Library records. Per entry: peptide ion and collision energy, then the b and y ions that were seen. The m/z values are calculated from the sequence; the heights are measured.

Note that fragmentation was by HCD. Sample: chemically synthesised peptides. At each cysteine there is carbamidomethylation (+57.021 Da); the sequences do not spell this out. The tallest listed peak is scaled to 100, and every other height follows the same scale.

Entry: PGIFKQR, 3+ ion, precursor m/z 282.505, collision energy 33
155.081 100 b2
175.119 82 y1
268.166 27 b3
289.674 8 y4^2
303.178 74 y2
431.272 50 y3
578.341 70 y4

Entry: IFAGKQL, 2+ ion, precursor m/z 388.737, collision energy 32
132.102 48 y1
260.160 51 y2
261.160 64 b2
332.197 99 b3
388.255 49 y3
445.277 56 y4
516.314 100 y5
517.313 51 b5
645.372 15 b6
663.382 68 y6

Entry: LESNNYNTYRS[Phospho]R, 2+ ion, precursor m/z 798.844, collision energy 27
175.119 31 y1
243.134 27 b2
342.117 10 y2
577.243 11 y8^2
661.282 14 y4
677.780 100 y10^2
742.302 20 y11^2
762.329 23 y5
876.372 33 y6
1039.436 22 y7
1153.479 11 y8
1255.570 17 b10

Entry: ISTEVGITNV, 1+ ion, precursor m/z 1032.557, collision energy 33
201.123 59 b2
232.129 56 y2
302.171 24 b3
333.177 70 y3
431.214 100 b4
503.282 9 y5
530.282 38 b5
587.304 94 b6
602.351 17 y6
700.388 21 b7
801.435 9 b8

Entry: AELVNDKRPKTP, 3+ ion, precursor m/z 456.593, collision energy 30
201.087 45 b2
314.171 6 b3
363.735 10 y6^2
421.248 5 y7^2
478.270 41 y8^2
527.804 61 y9^2
576.330 4 b10^2
584.346 100 y10^2
598.367 37 y5
648.867 20 y11^2
726.462 7 y6
841.489 2 y7
955.532 6 y8

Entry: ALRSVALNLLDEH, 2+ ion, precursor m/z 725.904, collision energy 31
156.077 100 y1
285.119 32 y2
400.146 27 y3
413.251 4 b8^2
428.262 4 b4
469.793 5 b9^2
513.230 11 y4
527.330 3 b5
583.848 3 b11^2
598.367 7 b6
626.314 7 y5
711.451 11 b7
740.357 5 y6
825.494 17 b8
853.441 4 y7
924.479 3 y8
938.578 17 b9
1051.662 20 b10
1166.689 50 b11
1295.732 53 b12

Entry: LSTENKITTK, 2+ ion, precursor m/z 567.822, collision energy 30
147.113 21 y1
201.123 17 b2
248.160 17 y2
349.208 17 y3
352.719 1 y6^2
417.240 4 y7^2
431.214 2 b4
462.292 9 y4
467.764 51 y8^2
511.280 100 y9^2
590.387 6 y5
673.352 8 b6
704.430 22 y6
786.436 9 b7
833.473 26 y7
887.483 9 b8
934.520 37 y8
988.531 7 b9
1021.552 27 y9

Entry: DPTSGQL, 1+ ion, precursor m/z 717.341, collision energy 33
213.087 54 b2
260.160 27 y2
314.135 100 b3
401.167 40 b4
458.188 41 b5
586.247 75 b6
602.314 16 y6

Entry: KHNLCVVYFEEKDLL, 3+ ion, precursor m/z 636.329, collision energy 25
132.102 46 y1
245.186 9 y2
266.161 4 b2
327.163 10 b5^2
376.697 71 b6^2
426.231 100 b7^2
447.234 17 y7^2
488.308 11 y4
493.288 4 b4
507.763 53 b8^2
528.766 21 y8^2
578.300 3 y9^2
581.297 19 b9^2
617.350 25 y5
645.819 13 b10^2
653.319 12 b5
710.340 7 b11^2
746.393 49 y6
752.387 54 b6
774.387 3 b12^2
831.901 54 b13^2
851.456 59 b7
888.443 85 b14^2
889.943 4 y14^2
893.461 62 y7
1014.519 19 b8
1056.525 65 y8
1155.593 10 y9

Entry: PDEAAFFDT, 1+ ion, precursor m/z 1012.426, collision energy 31
213.087 50 b2
342.130 94 b3
413.167 100 b4
484.204 96 b5
631.272 46 b6
893.368 11 b8

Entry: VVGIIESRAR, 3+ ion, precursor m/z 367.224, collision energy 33
175.119 25 y1
199.144 7 b2
245.148 20 y4^2
246.156 5 y2
256.166 2 b3
309.670 2 y5^2
366.212 17 y6^2
422.754 11 y7^2
427.758 2 b8^2
451.264 100 y8^2
489.289 8 y4
500.799 28 y9^2
618.332 10 y5
731.416 10 y6